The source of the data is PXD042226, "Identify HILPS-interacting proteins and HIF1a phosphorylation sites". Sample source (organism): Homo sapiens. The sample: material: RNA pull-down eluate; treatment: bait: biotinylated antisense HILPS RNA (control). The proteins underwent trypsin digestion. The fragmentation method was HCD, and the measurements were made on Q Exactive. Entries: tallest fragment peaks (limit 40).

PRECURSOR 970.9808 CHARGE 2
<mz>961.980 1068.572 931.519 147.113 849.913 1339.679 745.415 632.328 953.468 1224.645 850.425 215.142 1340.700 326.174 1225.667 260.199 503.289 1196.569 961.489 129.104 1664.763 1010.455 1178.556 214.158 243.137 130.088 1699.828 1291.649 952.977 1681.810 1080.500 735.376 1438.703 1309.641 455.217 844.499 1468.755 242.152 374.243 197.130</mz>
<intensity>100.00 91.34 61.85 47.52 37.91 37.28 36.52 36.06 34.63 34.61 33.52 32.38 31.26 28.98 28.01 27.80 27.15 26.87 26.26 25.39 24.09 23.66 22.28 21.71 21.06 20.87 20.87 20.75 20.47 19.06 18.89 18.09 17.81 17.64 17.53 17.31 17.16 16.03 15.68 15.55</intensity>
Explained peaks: 961.98 prec-H2O²⁺, 1068.57 y9, 931.52 y8, 147.11 y1, 849.91 y15²⁺, 1339.68 y12, 745.42 y6, 632.33 y5, 1224.65 y11, 215.14 a2, 326.17 b3-H2O, 260.20 y2, 503.29 y4, 1196.57 b11, 129.10 y1-H2O, 1664.76 b15-NH3, 1010.46 b9, 1178.56 b11-H2O, 243.14 b2, 130.09 y1-NH3, 1291.65 b12-H2O, 1681.81 y15-NH3, 1438.70 b13, 1309.64 b12, 455.22 b4-H2O, 844.50 y7, 1468.76 y13, 374.24 y3
Candidate peptides:
- Q(deam)LTEEDGVHSVIEENIK | probable
PTMs: deamidation on Q1
Theoretical neutral mass: 1939.9375 Da
Bond coverage: 13 of 16
Source protein: Acetyl-CoA carboxylase 1 (ACACA, Q13085)
Observed mass: 1939.947 Da